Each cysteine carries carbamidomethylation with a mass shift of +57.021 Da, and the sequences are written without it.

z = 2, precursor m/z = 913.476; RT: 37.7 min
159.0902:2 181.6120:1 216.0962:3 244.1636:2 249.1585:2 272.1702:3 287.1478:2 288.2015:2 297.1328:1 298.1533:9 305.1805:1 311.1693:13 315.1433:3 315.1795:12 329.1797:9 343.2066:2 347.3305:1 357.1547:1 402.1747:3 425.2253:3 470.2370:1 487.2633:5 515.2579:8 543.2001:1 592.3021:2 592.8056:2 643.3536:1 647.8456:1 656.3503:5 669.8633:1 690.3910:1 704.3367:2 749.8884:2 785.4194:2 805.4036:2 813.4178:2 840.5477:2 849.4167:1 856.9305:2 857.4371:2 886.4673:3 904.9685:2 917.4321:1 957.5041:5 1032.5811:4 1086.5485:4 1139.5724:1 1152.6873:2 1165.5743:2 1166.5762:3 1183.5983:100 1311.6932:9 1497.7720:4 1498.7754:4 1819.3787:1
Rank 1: ISQWKPEATTNNIAPR
Estimated confidence: 0.99
Modified residues: none
Molecular formula: C80H128N24O25
Calculated monoisotopic mass: 1824.9482 Da
Bonds covered: 11 of 15
Neutral mass: 1824.937 Da
Identified fragments: immonium W = 159.09, int(SQ) = 216.10, y2 = 272.17, int(QW-CO) = 287.15, b3-H2O = 311.17, int(QW) = 315.14, int(WK) = 315.18, b3 = 329.18, y3 = 343.21, int(SQW) = 402.17, a4 = 487.26, b4 = 515.26, y11++ = 592.30, y11++ M+1 = 592.81, b5 = 643.35, y12++ = 656.35, y7 = 785.42, y14++ = 813.42, y15++ = 856.93, y15++ M+1 = 857.44, y8 = 886.47, parent-NH3++ = 904.97, y9 = 957.50, y10 = 1086.55, y11-NH3 = 1166.58, y11 = 1183.60, y12 = 1311.69, y13 = 1497.77, y13 M+1 = 1498.78

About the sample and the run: Protein digestion was performed with trypsin. Tandem mass spectra were obtained on Orbitrap Fusion Lumos by means of HCD fragmentation.